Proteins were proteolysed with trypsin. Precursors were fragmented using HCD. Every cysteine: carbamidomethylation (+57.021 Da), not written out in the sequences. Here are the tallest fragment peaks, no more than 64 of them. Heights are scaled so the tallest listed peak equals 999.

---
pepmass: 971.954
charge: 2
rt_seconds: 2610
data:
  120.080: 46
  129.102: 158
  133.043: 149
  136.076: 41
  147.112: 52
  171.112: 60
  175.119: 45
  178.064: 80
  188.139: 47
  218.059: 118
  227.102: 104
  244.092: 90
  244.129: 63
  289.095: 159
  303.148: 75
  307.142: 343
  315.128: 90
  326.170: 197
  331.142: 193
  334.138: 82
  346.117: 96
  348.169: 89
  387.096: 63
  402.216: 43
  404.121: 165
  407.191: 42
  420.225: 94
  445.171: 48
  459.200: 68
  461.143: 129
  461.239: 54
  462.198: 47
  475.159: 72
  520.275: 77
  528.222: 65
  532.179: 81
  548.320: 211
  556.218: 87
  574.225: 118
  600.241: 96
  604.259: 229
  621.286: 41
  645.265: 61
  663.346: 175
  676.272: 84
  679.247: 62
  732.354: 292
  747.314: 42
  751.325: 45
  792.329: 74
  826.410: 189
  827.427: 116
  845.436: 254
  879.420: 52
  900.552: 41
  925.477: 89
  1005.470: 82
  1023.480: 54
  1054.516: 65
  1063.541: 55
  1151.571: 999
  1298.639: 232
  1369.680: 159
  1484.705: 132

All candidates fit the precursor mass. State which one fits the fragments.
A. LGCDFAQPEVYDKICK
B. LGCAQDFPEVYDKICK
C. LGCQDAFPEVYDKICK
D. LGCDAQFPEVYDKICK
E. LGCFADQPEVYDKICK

LGCQDAFPEVYDKICK, candidate C. The matched b and y ions number 12 for A, 14 for B, 18 for C, 14 for D and 12 for E.

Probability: 99%
Annotated peaks: 147.112 y_1; 307.142 y_2; 420.225 y_3; 548.320 y_4; 663.346 y_5; 826.410 y_6; 925.477 y_7; 1054.516 y_8; 1151.571 y_9; 1298.639 y_10; 1369.680 y_11; 1484.705 y_12; 171.112 b_2; 331.142 b_3; 459.200 b_4; 574.225 b_5; 645.265 b_6; 792.329 b_7; 129.102 y_1-H2O; 402.216 y_3-H2O; 556.218 b_5-H2O; 303.148 a_3; 218.059 int GC; 227.102 int PE; 244.092 int QD; 244.129 int DK; 289.095 int CQ; 315.128 int QDA; 326.170 int PEV; 334.138 int DAF; 346.117 int GCQ; 404.121 int CQD; 407.191 int YDK; 461.143 int GCQD; 462.198 int QDAF; 475.159 int CQDA; 520.275 int YDKI; 604.259 int PEVYD; 732.354 int PEVYDK; 120.080 imm(F); 133.043 imm(C(cam)); 136.076 imm(Y)